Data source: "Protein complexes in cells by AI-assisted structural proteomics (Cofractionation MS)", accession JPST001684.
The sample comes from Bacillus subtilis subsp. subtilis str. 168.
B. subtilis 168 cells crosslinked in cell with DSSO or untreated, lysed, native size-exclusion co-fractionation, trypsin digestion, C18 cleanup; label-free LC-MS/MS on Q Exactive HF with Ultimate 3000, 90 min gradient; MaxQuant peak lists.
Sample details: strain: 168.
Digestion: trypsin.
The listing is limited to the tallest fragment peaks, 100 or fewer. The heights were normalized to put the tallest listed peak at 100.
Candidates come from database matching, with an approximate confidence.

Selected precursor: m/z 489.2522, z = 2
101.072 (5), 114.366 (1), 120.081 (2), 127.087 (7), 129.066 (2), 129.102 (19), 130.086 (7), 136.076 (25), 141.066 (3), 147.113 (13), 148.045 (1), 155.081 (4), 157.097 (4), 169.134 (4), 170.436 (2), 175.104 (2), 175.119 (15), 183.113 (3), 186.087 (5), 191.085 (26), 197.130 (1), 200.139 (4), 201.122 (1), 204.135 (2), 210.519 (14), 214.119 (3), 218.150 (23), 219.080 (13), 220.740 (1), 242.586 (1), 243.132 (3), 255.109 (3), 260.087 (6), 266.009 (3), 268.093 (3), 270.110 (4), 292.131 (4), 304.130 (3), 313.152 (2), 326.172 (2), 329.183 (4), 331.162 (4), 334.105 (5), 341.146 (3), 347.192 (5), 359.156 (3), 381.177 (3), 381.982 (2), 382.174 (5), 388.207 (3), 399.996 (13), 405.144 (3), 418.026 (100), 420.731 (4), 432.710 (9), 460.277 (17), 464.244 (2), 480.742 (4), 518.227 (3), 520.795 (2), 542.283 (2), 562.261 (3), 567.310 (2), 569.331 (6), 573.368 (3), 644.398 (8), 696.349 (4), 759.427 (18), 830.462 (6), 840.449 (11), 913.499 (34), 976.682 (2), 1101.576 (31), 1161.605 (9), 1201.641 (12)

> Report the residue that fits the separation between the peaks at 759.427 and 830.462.
Between the peaks lies a gap of 71.035, matching alanine (A), for which the residue mass is 71.037.

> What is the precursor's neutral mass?
Computed: 976.490 Da. Method: (m/z − 1.00728) × 2.

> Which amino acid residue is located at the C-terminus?
The residue is lysine (K).

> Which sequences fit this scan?
M[Oxidation]ADAILEAK
Assignment confidence: confident

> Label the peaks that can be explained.
191.085: a2, 218.150: y2, 129.102: y1-H2O, 759.427: y7, 460.277: y4, 219.080: b2, 147.113: y1, 644.398: y6, 130.086: y1-NH3, 830.462: y8, 334.105: b3, 347.192: y3, 480.742: p-NH3^2+, 200.139: y2-H2O, 329.183: y3-H2O, 155.081: b2-CH4SO, 270.110: b3-CH4SO, 518.227: b5, 405.144: b4, 341.146: b4-CH4SO, 567.310: b6-CH4SO, 201.122: y2-NH3

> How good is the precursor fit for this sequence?
A theoretical m/z of 489.2522 puts the error at -0.1 ppm.

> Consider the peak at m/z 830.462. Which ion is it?
It is y8 at m/z 830.462: the last 8 residues (ADAILEAK), charge 1+.

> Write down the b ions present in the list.
b2, b3, b4 and b5.

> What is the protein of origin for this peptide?
Small ribosomal subunit protein uS2 (rpsB, P21464), residues 217 to 225.